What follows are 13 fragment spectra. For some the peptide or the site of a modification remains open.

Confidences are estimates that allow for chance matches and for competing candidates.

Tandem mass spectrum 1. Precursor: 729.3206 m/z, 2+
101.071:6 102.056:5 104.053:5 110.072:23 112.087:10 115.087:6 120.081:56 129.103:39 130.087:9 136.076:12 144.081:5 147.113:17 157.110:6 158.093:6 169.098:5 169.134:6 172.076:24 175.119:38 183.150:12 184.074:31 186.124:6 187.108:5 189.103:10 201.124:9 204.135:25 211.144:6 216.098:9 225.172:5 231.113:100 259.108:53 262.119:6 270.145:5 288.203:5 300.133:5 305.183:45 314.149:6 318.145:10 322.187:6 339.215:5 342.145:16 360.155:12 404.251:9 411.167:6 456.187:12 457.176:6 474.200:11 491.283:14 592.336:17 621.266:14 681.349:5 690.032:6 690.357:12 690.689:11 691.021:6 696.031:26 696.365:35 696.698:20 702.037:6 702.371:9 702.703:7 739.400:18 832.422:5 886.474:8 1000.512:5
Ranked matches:
* [Acetyl]-S[Phospho]FTNFFTSVTGK - moderate, 80%
* [Acetyl]-SFT[Phospho]NFFTSVTGK - very low, 20%
The site of the modification is ambiguous.
From protein: CreD protein (NCU03887, Q7RZE0)
Location: 2-13
Species: Neurospora crassa
Explained peaks, assuming the first:
120.08	imm(F)
259.11	b2-H3PO4
305.18	y3
129.10	y1-H2O
204.14	y2
739.40	y7
147.11	y1
592.34	y6
491.28	y5
621.27	b5-H3PO4
360.16	b3-H3PO4
474.20	b4-H3PO4
130.09	y1-NH3
404.25	y4
886.47	y8
186.12	y2-H2O
1000.51	y9
187.11	y2-NH3

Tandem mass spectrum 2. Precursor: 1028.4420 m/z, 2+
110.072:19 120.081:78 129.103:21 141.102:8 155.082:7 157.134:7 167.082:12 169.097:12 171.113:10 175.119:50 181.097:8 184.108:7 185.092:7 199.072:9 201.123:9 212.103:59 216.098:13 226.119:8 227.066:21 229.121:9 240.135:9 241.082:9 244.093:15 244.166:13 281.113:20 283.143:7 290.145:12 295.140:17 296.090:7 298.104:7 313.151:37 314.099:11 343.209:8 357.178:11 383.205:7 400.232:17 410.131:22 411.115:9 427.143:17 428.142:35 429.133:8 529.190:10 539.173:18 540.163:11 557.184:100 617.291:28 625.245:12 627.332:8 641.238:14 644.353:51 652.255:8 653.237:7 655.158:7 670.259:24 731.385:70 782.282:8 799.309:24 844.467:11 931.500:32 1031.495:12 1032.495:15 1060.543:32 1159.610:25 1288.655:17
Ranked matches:
* [Acetyl]-S[Phospho]DSNELEVESISPFGPAR - moderate, 75%
* [Acetyl]-SDS[Phospho]NELEVESISPFGPAR - very low, 15%
The site of the modification is ambiguous.
From protein: Phosphoketolase (NCU06123, Q7S5G5)
Location: 2-19
Species: Neurospora crassa
Explained peaks, assuming the first:
557.18	b5-H3PO4
120.08	imm(F)
731.39	y7
644.35	y6
175.12	y1
428.14	b4-H3PO4
931.50	y9
1060.54	y10
1159.61	y11
799.31	b7-H3PO4
227.07	b2-H3PO4
1288.66	y12
400.23	y4
244.09	int. NE
216.10	int. NE-CO
169.10	int. PA
167.08	int. SP-H2O
314.10	b3-H3PO4
844.47	y8
357.18	int. NEL
201.12	int. SI
141.10	int. PA-CO
343.21	y3
226.12	int. GPA
655.16	b5
155.08	int. GP
383.21	y4-NH3
185.09	int. SP

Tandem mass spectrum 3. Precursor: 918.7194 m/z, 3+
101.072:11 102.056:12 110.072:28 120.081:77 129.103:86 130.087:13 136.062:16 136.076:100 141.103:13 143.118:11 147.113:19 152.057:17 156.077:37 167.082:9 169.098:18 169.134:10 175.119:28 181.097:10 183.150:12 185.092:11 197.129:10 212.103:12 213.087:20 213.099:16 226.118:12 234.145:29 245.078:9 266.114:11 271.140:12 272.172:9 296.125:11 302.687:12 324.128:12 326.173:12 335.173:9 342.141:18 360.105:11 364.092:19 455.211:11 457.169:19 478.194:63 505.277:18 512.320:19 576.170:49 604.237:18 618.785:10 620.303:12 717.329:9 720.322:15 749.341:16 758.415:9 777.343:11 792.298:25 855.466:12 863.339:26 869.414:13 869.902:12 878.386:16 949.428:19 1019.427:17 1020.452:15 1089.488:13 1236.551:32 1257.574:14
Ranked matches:
* KLNGVAEDDEDAYFS[Phospho]AAEEDRDSK - very high, 99%
Molecular formula: C111H169N30O50P
From protein: Peroxisomal ATPase PEX6 (pex-6, Q7SGP2)
Location: 265-288
Species: Neurospora crassa
Residues the ladder does not order: K1-V5, A6-A12, Y13-S15, R21-D22
Explained peaks:
136.08	imm(Y)
129.10	y1-H2O
120.08	imm(F)
1236.55	y11-H3PO4
234.15	y2
949.43	y8
147.11	y1
512.32	b5
505.28	y4
749.34	y6
878.39	y7
1020.45	y9
1257.57	b12
1089.49	y10-H3PO4
130.09	y1-NH3
102.06	imm(E)
620.30	y5
271.14	int. NGV
360.11	int. EDD
618.79	y11-H3PO4++

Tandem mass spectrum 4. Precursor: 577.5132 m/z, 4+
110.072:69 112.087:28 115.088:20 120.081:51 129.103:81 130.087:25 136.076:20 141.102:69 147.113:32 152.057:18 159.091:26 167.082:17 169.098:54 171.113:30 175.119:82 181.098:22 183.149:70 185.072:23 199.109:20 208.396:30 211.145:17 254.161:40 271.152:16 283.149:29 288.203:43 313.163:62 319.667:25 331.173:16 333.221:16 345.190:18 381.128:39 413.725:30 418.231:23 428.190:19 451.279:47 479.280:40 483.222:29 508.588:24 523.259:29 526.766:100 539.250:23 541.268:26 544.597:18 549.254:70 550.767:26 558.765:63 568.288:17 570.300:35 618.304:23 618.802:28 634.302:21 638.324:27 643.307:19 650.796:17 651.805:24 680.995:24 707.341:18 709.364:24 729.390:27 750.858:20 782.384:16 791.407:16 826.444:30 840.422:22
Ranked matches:
* APIDRSS[Phospho]PTWGGRPDQPM[Oxidation]SR - moderate, 70%
* APIDRS[Phospho]SPTWGGRPDQPM[Oxidation]SR - very low, 15%
The site of the modification is ambiguous.
From protein: Trehalose phosphate synthase (NCU00793, Q7SFT8)
Location: 94-113
Species: Neurospora crassa
Explained peaks, assuming the first:
526.77	y10-CH4SO++
175.12	y1
141.10	a2
558.77	y10++
169.10	b2
570.30	y5-CH4SO
112.09	imm(R-NH3)
159.09	imm(W)
709.36	b7-H3PO4
651.81	y11++
634.30	y5
750.86	y13++
345.19	y3-CH4SO
782.38	y7-CH4SO

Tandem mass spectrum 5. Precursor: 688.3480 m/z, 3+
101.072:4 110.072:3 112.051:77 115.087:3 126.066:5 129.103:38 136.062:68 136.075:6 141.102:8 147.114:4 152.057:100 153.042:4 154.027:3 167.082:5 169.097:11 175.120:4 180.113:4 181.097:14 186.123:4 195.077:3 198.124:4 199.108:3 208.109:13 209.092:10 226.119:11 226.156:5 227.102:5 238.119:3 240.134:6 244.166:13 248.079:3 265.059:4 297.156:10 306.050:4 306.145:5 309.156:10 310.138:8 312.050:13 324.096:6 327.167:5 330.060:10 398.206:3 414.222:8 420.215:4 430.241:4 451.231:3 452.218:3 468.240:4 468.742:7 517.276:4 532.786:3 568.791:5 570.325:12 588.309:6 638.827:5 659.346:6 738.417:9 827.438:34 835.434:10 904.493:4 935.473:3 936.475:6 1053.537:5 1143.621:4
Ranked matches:
* QPPAQTAKPAAPS[Phospho]PAPTQPK - high, 90%
Molecular formula: C88H144N25O30P
From protein: Ser/Thr protein phosphatase (NCU09861, V5IL20)
Location: 466-485
Species: Neurospora crassa
Residues the ladder does not order: Q1-P2, P3-S13, P14-A15, P16-Q18
Explained peaks:
129.10	y1-H2O
244.17	y2
208.11	b2-H2O
570.33	y5
226.12	b2
209.09	b2-NH3
738.42	y7
306.15	b3-NH3
226.16	y2-H2O
904.49	y9-H3PO4
198.12	a2
147.11	y1
101.07	a1
1143.62	y12-H3PO4

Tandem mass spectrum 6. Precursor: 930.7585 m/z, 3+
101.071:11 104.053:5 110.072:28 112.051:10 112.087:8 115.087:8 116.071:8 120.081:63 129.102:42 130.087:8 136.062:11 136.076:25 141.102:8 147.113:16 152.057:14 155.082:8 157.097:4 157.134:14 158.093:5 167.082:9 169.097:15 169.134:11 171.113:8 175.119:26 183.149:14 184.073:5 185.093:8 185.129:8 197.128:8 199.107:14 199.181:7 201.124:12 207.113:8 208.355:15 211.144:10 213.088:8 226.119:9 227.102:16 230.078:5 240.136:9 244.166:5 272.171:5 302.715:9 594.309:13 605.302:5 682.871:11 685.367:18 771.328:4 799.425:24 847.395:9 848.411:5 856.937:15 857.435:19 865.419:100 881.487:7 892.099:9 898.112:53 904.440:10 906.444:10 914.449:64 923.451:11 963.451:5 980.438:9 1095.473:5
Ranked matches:
* FSTELERPARLS[Phospho]LDDDPYGTGSAGR - moderate, 70%
* FS[Phospho]TELERPARLSLDDDPYGTGSAGR - very low, 15%
* FST[Phospho]ELERPARLSLDDDPYGTGSAGR - very low, 5%
The site of the modification is ambiguous.
From protein: ubiquitinyl hydrolase 1 (NCU01180, Q1K856)
Location: 652-676
Species: Neurospora crassa
Explained peaks, assuming the first:
865.42	y9
914.45	b16-H3PO4++
120.08	imm(F)
898.11	prec-H3PO4+++
175.12	y1
136.08	imm(Y)
799.43	b14-H3PO4++
857.44	b15-H3PO4++ 13C
685.37	b12-H3PO4++
169.10	int. PA
856.94	b15-H3PO4++
594.31	b10++
980.44	y10
141.10	int. PA-CO
207.11	a2
185.09	int. DP-CO
213.09	int. DP
112.09	imm(R-NH3)
1095.47	y11
605.30	y7
158.09	y1-NH3
848.41	b14++

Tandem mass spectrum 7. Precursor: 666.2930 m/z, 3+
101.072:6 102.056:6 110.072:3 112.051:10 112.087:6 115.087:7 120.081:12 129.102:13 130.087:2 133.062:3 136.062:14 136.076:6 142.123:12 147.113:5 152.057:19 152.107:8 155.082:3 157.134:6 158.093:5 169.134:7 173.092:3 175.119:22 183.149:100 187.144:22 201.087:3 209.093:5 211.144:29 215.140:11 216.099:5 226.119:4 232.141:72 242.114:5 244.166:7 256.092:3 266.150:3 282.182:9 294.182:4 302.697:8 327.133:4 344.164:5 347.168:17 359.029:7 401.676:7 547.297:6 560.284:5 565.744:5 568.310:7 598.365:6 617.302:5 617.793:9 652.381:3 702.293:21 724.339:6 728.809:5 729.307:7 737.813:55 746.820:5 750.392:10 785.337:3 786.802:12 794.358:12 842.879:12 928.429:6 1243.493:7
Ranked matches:
* LTPIAGSEVNDDRS[Phospho]DDGR - very high, 99%
Molecular formula: C76H126N25O36P
From protein: non-specific serine/threonine protein kinase (stk-38, Q7SBC1)
Location: 801-818
Species: Neurospora crassa
Residues the ladder does not order: L1-T2, P3-I4, A5-D15
Explained peaks:
232.14	y2
737.81	y14-H3PO4++
187.14	a2
175.12	y1
702.29	y13-H3PO4++
347.17	y3
786.80	y14++
794.36	y15-H3PO4++
842.88	y16-H3PO4++
215.14	b2
282.18	int. PIA
401.68	y7-H3PO4++
102.06	imm(E)
112.09	imm(R-NH3)
216.10	int. AGS
565.74	y10-H3PO4++
344.16	y6-H3PO4++
158.09	y1-NH3
294.18	b3-H2O

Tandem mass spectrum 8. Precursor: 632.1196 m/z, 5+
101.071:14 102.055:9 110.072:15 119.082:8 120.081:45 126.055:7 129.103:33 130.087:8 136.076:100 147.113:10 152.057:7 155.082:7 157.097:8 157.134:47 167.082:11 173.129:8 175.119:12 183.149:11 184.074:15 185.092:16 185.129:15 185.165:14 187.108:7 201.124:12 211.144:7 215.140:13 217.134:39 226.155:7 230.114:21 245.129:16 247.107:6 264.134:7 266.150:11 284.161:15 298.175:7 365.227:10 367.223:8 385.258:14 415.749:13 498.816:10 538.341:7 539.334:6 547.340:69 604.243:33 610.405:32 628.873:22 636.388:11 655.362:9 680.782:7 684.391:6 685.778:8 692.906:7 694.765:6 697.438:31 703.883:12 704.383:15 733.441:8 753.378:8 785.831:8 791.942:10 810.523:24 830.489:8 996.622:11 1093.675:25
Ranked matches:
* ALPFGSEDARS[Phospho]PTYVTQYPSVLSPKPLR - low, 40%
* ALPFGSEDARSPTY[Phospho]VTQYPSVLSPKPLR - very low, 20%
* ALPFGS[Phospho]EDARSPTYVTQYPSVLSPKPLR - very low, 15%
* ALPFGSEDARSPT[Phospho]YVTQYPSVLSPKPLR - very low, 5%
The site of the modification is ambiguous.
From protein: Glycogenin (gnn, V5ILS6)
Location: 579-606
Species: Neurospora crassa
Explained peaks, assuming the first:
136.08	imm(Y)
547.34	y10++
157.13	a2
120.08	imm(F)
217.13	int. PF-CO
610.41	y5
697.44	y6
1093.68	y10
810.52	y7
628.87	y11++
230.11	int. TQ
245.13	int. PF
185.09	int. PS
185.13	b2
284.16	int. PSV
101.07	imm(Q)
385.26	y3
175.12	y1
201.12	int. VT
266.15	int. PSV-H2O
167.08	int. PS-H2O
996.62	y9
183.15	int. LP-CO
365.23	y10+++
498.82	y9++
102.06	imm(E)
173.13	int. VT-CO
157.10	int. PS-CO
187.11	int. SV
226.16	int. PK
692.91	y12++
211.14	int. LP
538.34	y10-H2O++
298.18	int. LSP
684.39	y12-NH3++

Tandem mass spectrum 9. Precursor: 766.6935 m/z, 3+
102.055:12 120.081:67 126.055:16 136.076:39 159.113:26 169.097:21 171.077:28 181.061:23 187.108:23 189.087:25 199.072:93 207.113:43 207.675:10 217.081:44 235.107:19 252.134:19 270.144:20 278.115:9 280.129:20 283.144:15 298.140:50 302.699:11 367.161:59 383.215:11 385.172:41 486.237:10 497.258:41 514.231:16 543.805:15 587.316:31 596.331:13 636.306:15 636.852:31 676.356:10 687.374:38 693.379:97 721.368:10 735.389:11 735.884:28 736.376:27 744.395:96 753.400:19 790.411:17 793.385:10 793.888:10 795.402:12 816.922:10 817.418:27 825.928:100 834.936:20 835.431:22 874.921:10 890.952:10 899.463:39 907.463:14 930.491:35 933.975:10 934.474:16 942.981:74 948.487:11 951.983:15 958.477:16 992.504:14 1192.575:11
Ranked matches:
* ESVSFYNTVSRPAS[Phospho]PVGGHRA - high, 95%
Molecular formula: C96H149N30O34P
From protein: Glutamate 5-kinase (pro-4, Q7RYM2)
Location: 448-468
Species: Neurospora crassa
Residues the ladder does not order: E1-S2, V3-F5, N7-V9, S10-S14, H19-A21
Explained peaks:
825.93	y16-H3PO4++
693.38	y7
744.40	y15-H3PO4++
199.07	b2-H2O
942.98	y18-H3PO4++
120.08	imm(F)
298.14	b3-H2O
217.08	b2
207.11	int. SF-CO
497.26	y5
385.17	b4-H2O
899.46	y17-H3PO4++
136.08	imm(Y)
687.37	y14-H3PO4++
930.49	y10-H3PO4
636.85	y13-H3PO4++
587.32	y12-H3PO4++
159.11	int. SV-CO
189.09	a2
187.11	int. SV
169.10	int. PA
235.11	int. SF
636.31	y12++
543.81	y11-H3PO4++
992.50	y19-H3PO4++
596.33	y6
102.06	a1
383.22	y3
793.89	y15++ 13C
874.92	y16++
676.36	y7-NH3
793.39	y15++
278.12	int. YN

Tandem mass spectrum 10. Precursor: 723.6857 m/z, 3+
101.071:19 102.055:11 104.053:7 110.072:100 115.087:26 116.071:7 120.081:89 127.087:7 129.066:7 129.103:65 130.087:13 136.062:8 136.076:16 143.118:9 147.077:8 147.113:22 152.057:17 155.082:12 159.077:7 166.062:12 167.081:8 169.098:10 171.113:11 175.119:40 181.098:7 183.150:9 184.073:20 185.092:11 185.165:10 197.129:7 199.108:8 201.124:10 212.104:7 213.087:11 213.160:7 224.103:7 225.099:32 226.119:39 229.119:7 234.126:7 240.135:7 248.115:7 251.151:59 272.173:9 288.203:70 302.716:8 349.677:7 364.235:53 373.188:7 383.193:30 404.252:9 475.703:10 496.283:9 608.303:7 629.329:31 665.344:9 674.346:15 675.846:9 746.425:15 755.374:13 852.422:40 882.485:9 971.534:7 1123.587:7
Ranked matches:
* IHIPGLDPQFTPGS[Phospho]PEDIR - very high, 99%
Molecular formula: C94H146N25O32P
From protein: 6-phosphofructo-2-kinase/fructose-2, 6-bisphosphatase (NCU01178, V5IMV9)
Location: 469-487
Species: Neurospora crassa
Residues the ladder does not order: I1-H2, P4-D7, P8-Q9, F10-T11, P12-S14, P15-D17
Explained peaks:
110.07	imm(H)
120.08	imm(F)
288.20	y2
251.15	b2
364.24	b3
175.12	y1
852.42	y8-H3PO4
226.12	int. PQ
629.33	y5
383.19	int. PGLD
101.07	imm(Q)
746.43	b7
755.37	y7-H3PO4
155.08	int. PG
185.09	int. DP-CO
171.11	int. GL
102.06	imm(E)
213.09	int. DP
201.12	int. LD-CO
475.70	y8++
143.12	int. GL-CO
199.11	int. TP
971.53	b9
349.68	y6-H3PO4++
608.30	int. PGLDPQ
373.19	int. PQF
181.10	int. TP-H2O
229.12	int. LD
127.09	int. PG-CO

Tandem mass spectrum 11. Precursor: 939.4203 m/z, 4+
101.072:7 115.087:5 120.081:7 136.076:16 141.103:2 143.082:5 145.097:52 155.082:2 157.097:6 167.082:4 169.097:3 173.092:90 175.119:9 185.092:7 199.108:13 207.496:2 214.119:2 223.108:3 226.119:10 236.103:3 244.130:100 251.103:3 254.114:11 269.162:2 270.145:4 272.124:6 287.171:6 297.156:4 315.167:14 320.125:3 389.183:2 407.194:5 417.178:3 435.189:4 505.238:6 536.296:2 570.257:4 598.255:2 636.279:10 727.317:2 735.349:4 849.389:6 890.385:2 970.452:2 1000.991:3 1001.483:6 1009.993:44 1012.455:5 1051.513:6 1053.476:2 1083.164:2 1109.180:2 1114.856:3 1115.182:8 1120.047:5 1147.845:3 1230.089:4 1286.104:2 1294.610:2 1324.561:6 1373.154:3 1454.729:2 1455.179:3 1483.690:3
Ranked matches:
* TAAAPSSYYSAQGYHT[Phospho]PPRGQPSSSLYNVMSNER - high, 90%
Molecular formula: C158H237N46O57PS
From protein: Cell pattern formation-associated protein asm-1 (Asm-1, Q1K6U0)
Location: 509-542
Species: Neurospora crassa
Residues the ladder does not order: T1-A2, P5-T16, P17-Q21, P22-L26, S31-E33
Explained peaks:
244.13	b3
173.09	b2
145.10	a2
1009.99	y18++
136.08	imm(Y)
315.17	b4
254.11	int. PSS-H2O
636.28	y5
226.12	b3-H2O
175.12	y1
185.09	int. PS
101.07	imm(Q)
157.10	int. PS-CO
272.12	int. PSS
1001.48	y18-NH3++
287.17	a4
849.39	y7
505.24	y4
1051.51	y19-H3PO4++
143.08	int. AA
115.09	int. AA-CO
1012.46	y8
1120.05	y20-H3PO4++
167.08	int. PS-H2O
1230.09	y22-H3PO4++
297.16	b4-H2O
735.35	y6
435.19	int. PSSY
169.10	int. AP
223.11	int. SY-CO
1483.69	y13
1000.99	y18-H2O++
1373.15	y25-H3PO4++
251.10	int. SY
214.12	int. NV
141.10	int. AP-CO
155.08	b2-H2O
598.26	int. PSSYY
536.30	int. PPRGQ

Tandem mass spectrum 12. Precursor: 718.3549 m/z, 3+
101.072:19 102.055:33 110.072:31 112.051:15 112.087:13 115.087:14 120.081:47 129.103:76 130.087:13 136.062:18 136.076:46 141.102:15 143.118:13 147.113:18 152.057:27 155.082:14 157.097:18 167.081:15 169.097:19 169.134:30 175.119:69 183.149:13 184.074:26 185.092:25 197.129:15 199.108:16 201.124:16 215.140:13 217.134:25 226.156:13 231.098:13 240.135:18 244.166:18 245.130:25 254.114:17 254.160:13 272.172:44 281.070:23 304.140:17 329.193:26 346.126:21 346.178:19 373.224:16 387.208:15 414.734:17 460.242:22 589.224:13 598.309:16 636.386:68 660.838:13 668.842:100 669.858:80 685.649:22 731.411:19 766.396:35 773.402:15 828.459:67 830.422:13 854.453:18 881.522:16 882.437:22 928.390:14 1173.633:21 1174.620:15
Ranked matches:
* S[Phospho]RPSSVQSAPFTPGSLTPTR - low, 45%
* SRPSSVQS[Phospho]APFTPGSLTPTR - very low, 20%
* SRPSS[Phospho]VQSAPFTPGSLTPTR - very low, 15%
* SRPS[Phospho]SVQSAPFTPGSLTPTR - very low, 10%
The site of the modification is ambiguous.
From protein: Uncharacterized protein (NCU04558, Q7RW17)
Location: 268-287
Species: Neurospora crassa
Explained peaks, assuming the first:
175.12	y1
828.46	y8
120.08	imm(F)
882.44	b9-H3PO4
1173.63	y11
731.41	y7
101.07	imm(Q)
414.73	y8++
373.22	y3
112.09	imm(R-NH3)

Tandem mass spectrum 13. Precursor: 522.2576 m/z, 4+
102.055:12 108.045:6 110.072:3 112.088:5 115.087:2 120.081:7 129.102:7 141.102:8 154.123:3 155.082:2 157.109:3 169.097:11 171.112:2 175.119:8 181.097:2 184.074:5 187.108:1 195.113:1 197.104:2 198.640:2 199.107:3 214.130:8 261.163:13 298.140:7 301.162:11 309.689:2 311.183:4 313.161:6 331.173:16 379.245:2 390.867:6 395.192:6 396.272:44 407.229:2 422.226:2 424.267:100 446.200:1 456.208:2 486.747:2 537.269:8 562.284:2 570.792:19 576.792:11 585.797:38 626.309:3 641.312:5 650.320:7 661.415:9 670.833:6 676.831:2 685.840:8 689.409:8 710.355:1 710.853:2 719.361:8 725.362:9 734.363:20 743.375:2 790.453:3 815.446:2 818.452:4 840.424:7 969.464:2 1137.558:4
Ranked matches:
* RGPLPPAEPTEQIRDSS[Phospho]R - moderate, 65%
* RGPLPPAEPTEQIRDS[Phospho]SR - very low, 35%
The site of the modification is ambiguous.
From protein: Translation initiation factor 4B (NCU00457, Q7RXY7)
Location: 220-237
Species: Neurospora crassa
Explained peaks, assuming the first:
424.27	b4
396.27	a4
585.80	y10-H3PO4++
734.36	y13-H3PO4++
331.17	y3-H3PO4
261.16	b5++
102.06	imm(E)
169.10	int. PA
661.42	a7
685.84	y12-H3PO4++
537.27	y9-H3PO4++
214.13	b2
689.41	b7
141.10	int. PA-CO
175.12	y1
298.14	int. PAE
650.32	y11-H3PO4++
395.19	int. PPAE
112.09	imm(R-NH3)
311.18	b3
818.45	b8
157.11	y1-H2O
199.11	int. PT
790.45	a8
171.11	int. PT-CO
422.23	y7-H3PO4++
197.10	b2-NH3
181.10	int. PT-H2O
486.75	y8-H3PO4++
155.08	int. GP
309.69	b6++
456.21	int. PTEQ
195.11	int. PP
446.20	y4-H3PO4

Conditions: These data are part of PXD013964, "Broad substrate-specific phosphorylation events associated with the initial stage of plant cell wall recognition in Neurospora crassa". Taxonomy: Neurospora crassa. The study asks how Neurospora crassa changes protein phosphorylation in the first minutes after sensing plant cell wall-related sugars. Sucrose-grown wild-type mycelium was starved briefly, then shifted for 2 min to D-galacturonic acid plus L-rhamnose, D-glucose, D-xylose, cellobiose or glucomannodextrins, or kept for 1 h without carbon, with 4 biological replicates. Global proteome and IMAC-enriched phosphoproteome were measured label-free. Proteins were digested with trypsin. Spectrometer: Q Exactive.